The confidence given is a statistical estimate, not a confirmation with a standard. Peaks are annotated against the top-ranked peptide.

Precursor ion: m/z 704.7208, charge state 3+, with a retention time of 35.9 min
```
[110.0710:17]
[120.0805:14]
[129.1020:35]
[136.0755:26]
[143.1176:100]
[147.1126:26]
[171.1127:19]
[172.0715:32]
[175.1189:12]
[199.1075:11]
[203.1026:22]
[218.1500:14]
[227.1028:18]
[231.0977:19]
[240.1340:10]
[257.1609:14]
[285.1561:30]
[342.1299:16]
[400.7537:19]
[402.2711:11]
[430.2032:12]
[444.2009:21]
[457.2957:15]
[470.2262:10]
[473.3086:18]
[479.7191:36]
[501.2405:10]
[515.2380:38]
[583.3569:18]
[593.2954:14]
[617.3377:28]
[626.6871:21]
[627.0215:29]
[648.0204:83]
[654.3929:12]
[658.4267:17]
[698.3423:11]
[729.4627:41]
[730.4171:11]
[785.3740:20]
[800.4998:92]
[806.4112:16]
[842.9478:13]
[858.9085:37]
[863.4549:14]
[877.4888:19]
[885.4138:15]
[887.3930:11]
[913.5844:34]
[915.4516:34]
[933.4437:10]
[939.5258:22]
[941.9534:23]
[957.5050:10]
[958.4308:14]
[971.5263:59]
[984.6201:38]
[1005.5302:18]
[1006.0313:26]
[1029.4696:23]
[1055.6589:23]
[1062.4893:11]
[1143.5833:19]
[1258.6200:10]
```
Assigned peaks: 147.11 -> y(1) | 218.15 -> y(2) | 402.27 -> y(4) | 473.31 -> y(5) | 658.43 -> y(6) | 729.46 -> y(7) | 800.50 -> y(8) | 400.75 -> y(8)++ | 913.58 -> y(9) | 457.30 -> y(9)++ | 984.62 -> y(10) | 1055.66 -> y(11) | 971.53 -> y(19)++ | 648.02 -> y(19)+++ | 171.11 -> b(2) | 129.10 -> y(1)-H2O | 939.53 -> y(19)-CH4SO++ | 143.12 -> a(2) | 342.13 -> int(PED) | 470.23 -> int(PEDK)
Candidate peptides:
  GIPEDKAM(+15.99)QAAAIAAK(+57.02)AAIAK: high
Modifications: oxidation on M8 and carbamidomethylation on K16
Elemental formula: C91H158N26O29S
Mass error: -0.1 ppm
Matched intensity: 46%
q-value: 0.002
Order taken from the database: G1-I2, P3-A10, A18-I19

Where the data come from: Organism of origin: Prevotella intermedia ATCC 25611 = DSM 20706. Sample details: strain: ATCC 25611; medium: brain-heart infusion and tryptic soy broth with hemin, vitamin K and cysteine; time: 24 h growth. The digest was prepared with trypsin. Acquired on Orbitrap Fusion Lumos.